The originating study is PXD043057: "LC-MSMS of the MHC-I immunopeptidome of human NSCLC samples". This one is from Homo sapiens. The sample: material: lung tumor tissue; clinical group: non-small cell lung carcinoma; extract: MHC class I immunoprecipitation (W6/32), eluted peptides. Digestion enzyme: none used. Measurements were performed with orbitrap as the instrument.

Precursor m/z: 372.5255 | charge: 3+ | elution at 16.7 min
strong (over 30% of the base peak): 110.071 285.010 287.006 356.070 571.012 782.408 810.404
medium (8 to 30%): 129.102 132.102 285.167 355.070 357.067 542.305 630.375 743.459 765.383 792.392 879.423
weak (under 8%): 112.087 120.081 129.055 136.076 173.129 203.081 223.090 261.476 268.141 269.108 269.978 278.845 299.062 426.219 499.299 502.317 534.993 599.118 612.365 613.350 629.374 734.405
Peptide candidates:
1. RQKEMHSSL, probability 0.99
Modifications: none
Calculated monoisotopic mass: 1114.5553 Da
Precursor error: -0.6 ppm
Cleavages seen: 4 of 8
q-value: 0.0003
Taxon: Homo sapiens
Observed mass: 1114.555 Da
Order taken from the database: R1-Q2, K3-E4, M5-H6
Fragment matches: {"132.102": "y1", "285.167": "b2", "542.305": "b4", "810.404": "b6", "268.141": "b2-NH3", "792.392": "b6-H2O", "879.423": "b7-H2O", "782.408": "a6", "110.071": "Imm-H", "112.087": "Imm-R-NH3"}